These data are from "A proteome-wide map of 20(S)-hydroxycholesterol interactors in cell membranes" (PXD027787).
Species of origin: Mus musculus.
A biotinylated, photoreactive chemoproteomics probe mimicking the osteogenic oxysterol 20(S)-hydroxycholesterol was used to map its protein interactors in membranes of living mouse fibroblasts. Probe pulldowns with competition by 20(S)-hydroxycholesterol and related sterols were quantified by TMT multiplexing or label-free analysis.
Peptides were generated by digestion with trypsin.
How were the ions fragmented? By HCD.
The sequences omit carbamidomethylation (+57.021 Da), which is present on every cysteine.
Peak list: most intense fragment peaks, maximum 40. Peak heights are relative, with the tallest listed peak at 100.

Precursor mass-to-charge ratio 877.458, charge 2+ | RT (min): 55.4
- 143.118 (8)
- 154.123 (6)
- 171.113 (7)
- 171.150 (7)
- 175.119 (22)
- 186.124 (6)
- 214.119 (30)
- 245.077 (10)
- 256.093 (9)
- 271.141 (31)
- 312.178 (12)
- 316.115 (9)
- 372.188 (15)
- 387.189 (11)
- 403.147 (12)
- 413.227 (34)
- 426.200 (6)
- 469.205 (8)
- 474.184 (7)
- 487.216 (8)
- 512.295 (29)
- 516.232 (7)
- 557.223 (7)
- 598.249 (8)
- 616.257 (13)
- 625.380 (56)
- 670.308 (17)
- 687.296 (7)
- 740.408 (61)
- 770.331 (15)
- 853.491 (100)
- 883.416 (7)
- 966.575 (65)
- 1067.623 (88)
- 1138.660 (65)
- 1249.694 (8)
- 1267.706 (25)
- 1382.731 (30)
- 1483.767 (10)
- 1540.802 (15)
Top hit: [Carbamyl]-GIGTDEATIIDIVTHR (90%)
PTMs: carbamylation on the N-terminus | Matched intensity: 92% | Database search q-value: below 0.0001 | Precursor neutral mass: 1752.901 Da | Order taken from the database: G1-I2
Annotated peaks:
- y1, 175.119
- y2, 312.178
- y3, 413.227
- y4, 512.295
- y5, 625.380
- y6, 740.408
- y7, 853.491
- y8, 966.575
- y9, 1067.623
- y10, 1138.660
- y11, 1267.706
- y12, 1382.731
- y13, 1483.767
- y14, 1540.802
- b2, 214.119
- b3, 271.141
- b4, 372.188
- b5, 487.216
- b6, 616.257
- b7, 687.296
- y11-H2O, 1249.694
- b5-H2O, 469.205
- b6-H2O, 598.249
- b8-H2O, 770.331
- b9-H2O, 883.416
- a2, 186.124
- int IG-CO, 143.118
- int IG, 171.113
- int DE, 245.077
- int DEA, 316.115
- int IGTD, 387.189
- int GTDE, 403.147